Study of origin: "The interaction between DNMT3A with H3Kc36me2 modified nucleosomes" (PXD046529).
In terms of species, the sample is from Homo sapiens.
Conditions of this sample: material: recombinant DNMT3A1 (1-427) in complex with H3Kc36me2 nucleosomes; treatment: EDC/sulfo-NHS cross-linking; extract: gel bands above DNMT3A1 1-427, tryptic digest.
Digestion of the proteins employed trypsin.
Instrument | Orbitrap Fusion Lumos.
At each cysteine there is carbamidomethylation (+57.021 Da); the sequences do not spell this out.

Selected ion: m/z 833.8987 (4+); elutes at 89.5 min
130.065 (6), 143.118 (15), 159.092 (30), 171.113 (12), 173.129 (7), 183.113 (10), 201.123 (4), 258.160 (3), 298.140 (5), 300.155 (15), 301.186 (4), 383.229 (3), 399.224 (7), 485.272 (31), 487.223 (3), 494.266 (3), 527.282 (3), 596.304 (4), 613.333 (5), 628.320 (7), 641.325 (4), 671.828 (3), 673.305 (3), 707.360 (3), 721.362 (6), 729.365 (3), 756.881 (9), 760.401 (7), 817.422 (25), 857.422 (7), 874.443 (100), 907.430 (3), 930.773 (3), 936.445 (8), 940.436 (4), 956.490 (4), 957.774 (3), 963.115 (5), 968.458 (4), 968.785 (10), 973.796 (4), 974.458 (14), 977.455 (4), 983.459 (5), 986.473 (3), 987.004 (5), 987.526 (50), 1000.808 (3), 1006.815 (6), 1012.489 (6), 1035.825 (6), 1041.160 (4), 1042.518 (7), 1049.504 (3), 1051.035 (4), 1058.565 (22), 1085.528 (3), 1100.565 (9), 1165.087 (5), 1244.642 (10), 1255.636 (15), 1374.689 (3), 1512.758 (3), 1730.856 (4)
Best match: SDESDTAKAVEVQNKPM[Oxidation]IEWALGGFQPSGPK [85%]; or anything else [15%]
PTMs: oxidation on M17
Chemical formula: C145H226N38O50S
Theoretical neutral mass: 3331.6031 Da
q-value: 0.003
Source protein: DNA (cytosine-5)-methyltransferase 3A (DNMT3A, Q9Y6K1)
Organism: Homo sapiens
Fragment annotation: 301.186 y3, 485.272 y5, 613.333 y6, 760.401 y7, 817.422 y8, 874.443 y9, 987.526 y10, 494.266 y10++, 1058.565 y11, 1244.642 y12, 1730.856 y16, 987.004 y18++, 1051.035 y19++, 1100.565 y20++, 1165.087 y21++, 907.430 b25+++, 596.304 y6-NH3, 857.422 y9-NH3, 1042.518 y19-NH3++, 143.118 AV-CO internal, 171.113 AV internal, 300.155 AVE internal, 399.224 AVEV internal, 487.223 PM[Oxidation]IE internal, 673.305 PM[Oxidation]IEW internal, 159.092 imm W